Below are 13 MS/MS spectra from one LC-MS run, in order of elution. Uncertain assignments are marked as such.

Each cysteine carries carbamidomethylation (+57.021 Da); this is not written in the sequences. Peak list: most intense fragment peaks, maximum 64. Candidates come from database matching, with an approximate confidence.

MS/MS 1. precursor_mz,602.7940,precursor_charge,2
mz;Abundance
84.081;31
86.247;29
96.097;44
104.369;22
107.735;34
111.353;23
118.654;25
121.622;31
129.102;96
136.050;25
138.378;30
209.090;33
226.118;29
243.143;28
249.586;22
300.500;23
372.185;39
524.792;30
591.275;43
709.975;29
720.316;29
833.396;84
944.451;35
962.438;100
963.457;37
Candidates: {"NKELEASEER": 0.90}
Error: +0.3 ppm | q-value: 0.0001
Peaks accounted for: y5 = 591.275, y6 = 720.316, y7 = 833.396, y8 = 962.438, b2 = 243.143, b3 = 372.185, b2-17 = 226.118, imm. K-17 = 84.081

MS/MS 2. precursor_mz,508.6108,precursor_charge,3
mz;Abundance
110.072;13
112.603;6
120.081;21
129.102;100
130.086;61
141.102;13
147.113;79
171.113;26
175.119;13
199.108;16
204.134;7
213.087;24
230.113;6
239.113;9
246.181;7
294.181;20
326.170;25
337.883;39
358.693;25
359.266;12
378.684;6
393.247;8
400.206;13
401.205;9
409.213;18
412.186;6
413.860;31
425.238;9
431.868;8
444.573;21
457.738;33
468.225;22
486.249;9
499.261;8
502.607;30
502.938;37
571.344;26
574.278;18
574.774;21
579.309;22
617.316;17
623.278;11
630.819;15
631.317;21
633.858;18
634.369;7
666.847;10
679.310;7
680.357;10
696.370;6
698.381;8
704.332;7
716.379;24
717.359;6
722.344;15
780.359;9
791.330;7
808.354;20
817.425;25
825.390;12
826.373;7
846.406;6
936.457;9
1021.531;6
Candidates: {"QEARPNEKPDLVK": 0.99}
Error: +0.1 ppm | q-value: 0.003
Peaks accounted for: y1 = 147.113, y2 = 246.181, y3 = 359.266, y5 = 571.344, y11^2 = 633.858, y12^2 = 698.381, b7 = 825.390, y1-18 = 129.102, y1-17 = 130.086, b4-17 = 468.225, b6-17 = 679.310, b7-17 = 808.354, b8-17 = 936.457, b10-18^2 = 574.278, b10-17^2 = 574.774, b11-18^2 = 630.819, b11-17^2 = 631.317, b12-18^2 = 680.357, a2 = 230.113, parent-18^3 = 502.607, parent-17^3 = 502.938, int. PDL = 326.170, int. PDLV = 425.238

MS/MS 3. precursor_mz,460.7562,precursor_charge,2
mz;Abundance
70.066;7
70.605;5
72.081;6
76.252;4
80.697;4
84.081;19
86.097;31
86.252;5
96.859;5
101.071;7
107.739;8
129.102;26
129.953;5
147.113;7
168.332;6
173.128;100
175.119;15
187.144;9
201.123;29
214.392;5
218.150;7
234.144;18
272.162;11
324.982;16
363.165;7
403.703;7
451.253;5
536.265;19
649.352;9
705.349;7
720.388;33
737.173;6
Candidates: {"TVALSSGASK": 0.99}
Error: +0.4 ppm | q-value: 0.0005
Peaks accounted for: y1 = 147.113, y2 = 234.144, y6 = 536.265, y7 = 649.352, y8 = 720.388, b2 = 201.123, b3 = 272.162, y1-18 = 129.102, a2 = 173.128, imm. V = 72.081, imm. K-17 = 84.081, imm. L/I = 86.097

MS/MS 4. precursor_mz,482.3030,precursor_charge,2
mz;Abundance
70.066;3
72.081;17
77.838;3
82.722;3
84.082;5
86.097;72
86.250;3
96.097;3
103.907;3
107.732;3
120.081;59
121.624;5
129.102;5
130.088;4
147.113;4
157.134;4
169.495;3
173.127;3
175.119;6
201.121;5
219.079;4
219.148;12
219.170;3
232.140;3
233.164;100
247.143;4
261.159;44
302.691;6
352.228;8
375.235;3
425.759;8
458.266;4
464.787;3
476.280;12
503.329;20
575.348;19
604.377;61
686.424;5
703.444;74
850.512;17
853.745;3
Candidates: {"LFVTSLRK": 0.99}
Error: +0.2 ppm | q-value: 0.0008
Peaks accounted for: y1 = 147.113, y4 = 503.329, y5 = 604.377, y5^2 = 302.691, y6 = 703.444, y6^2 = 352.228, y7 = 850.512, y7^2 = 425.759, b2 = 261.159, y1-18 = 129.102, y1-17 = 130.088, y6-17 = 686.424, a2 = 233.164, int. VT-28 = 173.127, int. VT = 201.121, int. FV-28 = 219.148, int. FV = 247.143, imm. V = 72.081, imm. K-17 = 84.082, imm. L/I = 86.097, imm. F = 120.081

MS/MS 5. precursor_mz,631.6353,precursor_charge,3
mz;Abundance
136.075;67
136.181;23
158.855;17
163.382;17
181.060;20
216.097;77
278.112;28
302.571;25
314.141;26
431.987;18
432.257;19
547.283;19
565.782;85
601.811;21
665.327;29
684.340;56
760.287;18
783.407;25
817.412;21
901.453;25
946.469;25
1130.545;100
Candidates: {"SQYNAGAAPSYVHDVTGR": 0.90}
Error: +1.5 ppm | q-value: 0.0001
Peaks accounted for: y4 = 432.257, y5 = 547.283, y6 = 684.340, y7 = 783.407, y8 = 946.469, y10 = 1130.545, y10^2 = 565.782, y13^2 = 665.327, b2 = 216.097, int. YN = 278.112, imm. Y = 136.075

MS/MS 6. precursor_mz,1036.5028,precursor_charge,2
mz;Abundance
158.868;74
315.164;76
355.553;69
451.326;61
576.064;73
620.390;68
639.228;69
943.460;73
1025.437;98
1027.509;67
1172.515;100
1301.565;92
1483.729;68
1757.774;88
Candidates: {"SVQVTQKEFSSMTESEVR": 0.90}
Error: +0.9 ppm | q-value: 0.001
Peaks accounted for: y9 = 1025.437, y10 = 1172.515, y11 = 1301.565, y16^2 = 943.460, b3 = 315.164, parent-18^2 = 1027.509

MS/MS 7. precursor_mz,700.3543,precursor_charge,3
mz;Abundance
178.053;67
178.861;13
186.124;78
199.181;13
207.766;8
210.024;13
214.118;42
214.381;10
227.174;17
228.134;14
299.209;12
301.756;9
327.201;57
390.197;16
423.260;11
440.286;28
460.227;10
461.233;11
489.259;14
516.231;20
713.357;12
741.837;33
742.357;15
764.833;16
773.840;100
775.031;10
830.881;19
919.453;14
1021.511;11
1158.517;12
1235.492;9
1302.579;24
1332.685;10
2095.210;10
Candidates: {"NVLLLPM(+15.99)GSSTDAAHSVNEK": 0.90}
Error: +2.2 ppm | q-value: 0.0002
Peaks accounted for: y3 = 390.197, y4 = 489.259, y6 = 713.357, y11 = 1158.517, y13 = 1302.579, y15^2 = 773.840, b2 = 214.118, b3 = 327.201, b4 = 440.286, y15-64^2 = 741.837, y15-18^2 = 764.833, b4-17 = 423.260, a2 = 186.124, a3 = 299.209, int. LL-28 = 199.181, int. LL = 227.174

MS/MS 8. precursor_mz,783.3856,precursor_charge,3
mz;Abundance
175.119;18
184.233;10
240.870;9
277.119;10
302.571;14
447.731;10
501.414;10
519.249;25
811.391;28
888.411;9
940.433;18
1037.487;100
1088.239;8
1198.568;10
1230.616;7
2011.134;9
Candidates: {"EHGEKVEIFELPESGEYTVR": 0.90}
Error: +0.8 ppm | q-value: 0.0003
Peaks accounted for: y1 = 175.119, y7 = 811.391, y8 = 940.433, y9 = 1037.487, y9^2 = 519.249, b10 = 1198.568, int. FE = 277.119

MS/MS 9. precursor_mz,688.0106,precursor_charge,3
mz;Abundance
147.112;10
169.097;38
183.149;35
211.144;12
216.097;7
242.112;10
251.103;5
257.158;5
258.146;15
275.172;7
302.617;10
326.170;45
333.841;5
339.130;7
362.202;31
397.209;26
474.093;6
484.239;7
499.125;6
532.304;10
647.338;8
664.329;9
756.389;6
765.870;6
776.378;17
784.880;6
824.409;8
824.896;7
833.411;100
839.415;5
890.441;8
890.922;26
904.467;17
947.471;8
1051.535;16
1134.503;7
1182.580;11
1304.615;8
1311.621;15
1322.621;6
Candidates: {"APLDPGSIEMFKEDAVSQK": 0.99}
Error: +0.5 ppm | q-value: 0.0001
Peaks accounted for: y1 = 147.112, y2 = 275.172, y3 = 362.202, y5 = 532.304, y6 = 647.338, y7 = 776.378, y8 = 904.467, y9 = 1051.535, y10 = 1182.580, y11 = 1311.621, y14^2 = 784.880, y15^2 = 833.411, y16^2 = 890.922, y17^2 = 947.471, y18^3 = 664.329, b2 = 169.097, b4 = 397.209, b14^2 = 765.870, y2-17 = 258.146, y15-18^2 = 824.409, y15-17^2 = 824.896, int. PL-28 = 183.149, int. PL = 211.144, int. SQ = 216.097, int. PGS = 242.112, int. PLD = 326.170, int. PGSIE = 484.239

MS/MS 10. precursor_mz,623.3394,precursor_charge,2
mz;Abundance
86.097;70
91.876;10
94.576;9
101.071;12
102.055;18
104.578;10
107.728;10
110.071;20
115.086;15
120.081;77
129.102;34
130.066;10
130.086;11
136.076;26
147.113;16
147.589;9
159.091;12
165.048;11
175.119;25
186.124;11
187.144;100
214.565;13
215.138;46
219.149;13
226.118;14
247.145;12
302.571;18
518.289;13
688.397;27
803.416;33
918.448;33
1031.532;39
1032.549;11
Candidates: {"TLLDDGLTLER": 0.99}
Error: +2.4 ppm | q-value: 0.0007
Peaks accounted for: y1 = 175.119, y4 = 518.289, y6 = 688.397, y7 = 803.416, y8 = 918.448, y9 = 1031.532, b2 = 215.138, a2 = 187.144, imm. L/I = 86.097, imm. E = 102.055

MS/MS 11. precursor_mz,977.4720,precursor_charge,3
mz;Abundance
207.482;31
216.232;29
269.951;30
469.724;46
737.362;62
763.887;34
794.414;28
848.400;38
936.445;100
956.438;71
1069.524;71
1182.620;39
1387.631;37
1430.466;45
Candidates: {"HASTVEMTVLLSQM(+15.99)YTSVAQGYQNQK": 0.60}
Peaks accounted for: y6 = 737.362, y8 = 936.445, b9 = 956.438, b10 = 1069.524, b11 = 1182.620, y7-17 = 848.400, b9-18^2 = 469.724

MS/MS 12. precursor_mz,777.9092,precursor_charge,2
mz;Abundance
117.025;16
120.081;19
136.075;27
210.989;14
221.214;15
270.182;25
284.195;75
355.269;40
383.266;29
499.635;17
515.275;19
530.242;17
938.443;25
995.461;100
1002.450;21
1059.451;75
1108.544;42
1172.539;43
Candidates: {"LGLVIGPDQM(+15.99)PWGR": 0.90}
Error: +0.9 ppm | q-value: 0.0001
Peaks accounted for: y4 = 515.275, y8 = 1002.450, y9 = 1059.451, y9^2 = 530.242, y10 = 1172.539, b3 = 284.195, b4 = 383.266, y8-64 = 938.443, a4 = 355.269, int. GLV = 270.182

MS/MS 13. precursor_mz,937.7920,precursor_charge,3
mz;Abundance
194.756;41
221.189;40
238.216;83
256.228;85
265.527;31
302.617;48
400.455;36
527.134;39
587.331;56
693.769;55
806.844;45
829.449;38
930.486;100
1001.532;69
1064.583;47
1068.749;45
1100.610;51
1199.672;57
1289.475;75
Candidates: {"DSETCHPDAFEPLLVVATELLNQGR": 0.90}
Error: -0.1 ppm | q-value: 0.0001
Peaks accounted for: y5 = 587.331, y7 = 829.449, y8 = 930.486, y9 = 1001.532, y10 = 1100.610, y11 = 1199.672, b11 = 1289.475, b12^2 = 693.769, b14^2 = 806.844

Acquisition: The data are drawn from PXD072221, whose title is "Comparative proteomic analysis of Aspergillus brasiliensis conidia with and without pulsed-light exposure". The biological source of the sample is Aspergillus brasiliensis CBS 101740. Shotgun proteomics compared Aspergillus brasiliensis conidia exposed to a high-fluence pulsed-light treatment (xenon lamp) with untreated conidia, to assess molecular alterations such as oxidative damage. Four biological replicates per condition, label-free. Protein cleavage by trypsin. Mass spectrometer used: Q Exactive HF.